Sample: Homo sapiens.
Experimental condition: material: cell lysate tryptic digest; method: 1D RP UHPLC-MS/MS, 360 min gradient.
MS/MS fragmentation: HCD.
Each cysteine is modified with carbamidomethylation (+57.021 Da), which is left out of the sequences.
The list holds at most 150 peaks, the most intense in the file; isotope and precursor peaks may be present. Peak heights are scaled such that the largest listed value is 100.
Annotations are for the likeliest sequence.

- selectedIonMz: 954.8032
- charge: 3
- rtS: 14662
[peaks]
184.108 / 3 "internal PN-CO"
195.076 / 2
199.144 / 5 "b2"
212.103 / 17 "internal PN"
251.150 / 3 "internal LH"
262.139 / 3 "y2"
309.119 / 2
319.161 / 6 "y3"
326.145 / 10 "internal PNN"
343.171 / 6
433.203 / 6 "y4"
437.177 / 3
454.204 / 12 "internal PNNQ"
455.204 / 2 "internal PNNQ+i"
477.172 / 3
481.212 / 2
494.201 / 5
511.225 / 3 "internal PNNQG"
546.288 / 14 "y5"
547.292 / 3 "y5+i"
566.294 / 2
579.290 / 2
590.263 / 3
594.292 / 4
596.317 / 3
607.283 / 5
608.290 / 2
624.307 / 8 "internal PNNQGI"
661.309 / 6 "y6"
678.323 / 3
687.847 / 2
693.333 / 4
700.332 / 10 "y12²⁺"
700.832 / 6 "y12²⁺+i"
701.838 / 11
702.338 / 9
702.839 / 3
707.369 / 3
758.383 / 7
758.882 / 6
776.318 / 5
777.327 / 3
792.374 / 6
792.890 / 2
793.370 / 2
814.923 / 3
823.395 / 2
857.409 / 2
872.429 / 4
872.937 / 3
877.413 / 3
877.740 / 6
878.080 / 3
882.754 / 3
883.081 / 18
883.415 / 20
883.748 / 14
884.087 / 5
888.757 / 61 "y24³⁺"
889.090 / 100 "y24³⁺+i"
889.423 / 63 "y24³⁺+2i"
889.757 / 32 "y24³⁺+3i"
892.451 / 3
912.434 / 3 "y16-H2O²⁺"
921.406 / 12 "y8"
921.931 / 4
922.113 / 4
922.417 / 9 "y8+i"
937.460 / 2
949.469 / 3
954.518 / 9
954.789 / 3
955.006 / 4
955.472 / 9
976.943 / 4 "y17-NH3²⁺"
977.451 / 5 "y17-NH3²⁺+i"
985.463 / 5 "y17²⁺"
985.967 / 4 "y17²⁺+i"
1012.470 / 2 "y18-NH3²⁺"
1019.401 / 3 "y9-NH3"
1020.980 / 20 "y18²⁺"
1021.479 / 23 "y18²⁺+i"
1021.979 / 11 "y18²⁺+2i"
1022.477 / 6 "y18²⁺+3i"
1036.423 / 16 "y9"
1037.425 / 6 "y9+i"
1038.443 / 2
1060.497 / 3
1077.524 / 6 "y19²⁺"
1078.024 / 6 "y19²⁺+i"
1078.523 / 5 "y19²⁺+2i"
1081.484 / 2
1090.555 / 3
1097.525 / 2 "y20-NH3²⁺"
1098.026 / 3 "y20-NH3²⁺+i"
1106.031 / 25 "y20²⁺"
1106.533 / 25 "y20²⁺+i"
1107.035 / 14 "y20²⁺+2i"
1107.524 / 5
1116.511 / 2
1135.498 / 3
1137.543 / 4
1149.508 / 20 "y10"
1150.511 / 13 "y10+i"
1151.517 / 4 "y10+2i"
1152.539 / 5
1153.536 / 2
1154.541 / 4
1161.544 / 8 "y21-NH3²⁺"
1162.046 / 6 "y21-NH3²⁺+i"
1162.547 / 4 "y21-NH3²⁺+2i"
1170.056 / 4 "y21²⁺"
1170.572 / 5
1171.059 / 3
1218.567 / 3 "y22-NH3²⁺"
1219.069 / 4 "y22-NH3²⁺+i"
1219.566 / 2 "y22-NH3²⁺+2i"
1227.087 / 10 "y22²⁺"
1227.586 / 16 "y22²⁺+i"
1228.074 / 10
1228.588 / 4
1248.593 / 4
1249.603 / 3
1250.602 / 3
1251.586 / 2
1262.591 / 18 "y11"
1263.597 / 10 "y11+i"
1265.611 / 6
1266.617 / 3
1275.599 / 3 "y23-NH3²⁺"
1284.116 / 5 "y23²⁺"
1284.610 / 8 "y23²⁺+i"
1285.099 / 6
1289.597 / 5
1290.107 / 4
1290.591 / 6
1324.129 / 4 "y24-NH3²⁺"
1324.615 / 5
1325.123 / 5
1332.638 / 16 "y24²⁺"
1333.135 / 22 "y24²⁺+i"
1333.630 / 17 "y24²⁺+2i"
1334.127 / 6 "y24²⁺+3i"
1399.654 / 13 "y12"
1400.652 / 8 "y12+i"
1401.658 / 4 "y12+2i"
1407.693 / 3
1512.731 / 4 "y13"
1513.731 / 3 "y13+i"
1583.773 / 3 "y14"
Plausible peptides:
  VVPNNQGIAQEEALHLIDEMDLNGDK, almost certain, 99%
Modifications: none; Calculated mass: 2861.3865 Da; Precursor mass error: +0.4 ppm; Matched intensity: 70%; Bonds covered: 20 of 25; Source protein: Reticulocalbin-2 (RCN2, Q14257); Location: 256-281; Observed mass: 2861.388 Da